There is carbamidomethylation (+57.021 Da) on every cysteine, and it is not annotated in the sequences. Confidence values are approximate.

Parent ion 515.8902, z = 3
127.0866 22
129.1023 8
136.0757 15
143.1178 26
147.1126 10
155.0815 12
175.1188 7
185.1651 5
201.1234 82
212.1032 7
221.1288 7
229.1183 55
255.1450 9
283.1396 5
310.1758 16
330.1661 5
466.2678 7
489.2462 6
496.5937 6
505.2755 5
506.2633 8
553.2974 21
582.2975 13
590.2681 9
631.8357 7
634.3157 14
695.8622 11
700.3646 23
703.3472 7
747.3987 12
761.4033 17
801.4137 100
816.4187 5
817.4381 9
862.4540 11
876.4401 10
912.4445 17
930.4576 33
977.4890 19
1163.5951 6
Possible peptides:
1. NCYQNYLDYHR	more likely than not
Neutral mass: 1544.649 Da
Peak assignments: 136.0757 [Imm-Y] | 175.1188 [y1] | 590.2681 [y4] | 703.3472 [y5]

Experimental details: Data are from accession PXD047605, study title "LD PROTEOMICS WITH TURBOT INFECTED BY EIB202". Sample source (organism): Scophthalmus maximus. Conditions of this sample: material: liver lipid droplets; time: 48 hours post-injection; treatment: PBS injection (control). The digesting enzyme was trypsin. How were the spectra acquired? On Q Exactive HF, using HCD.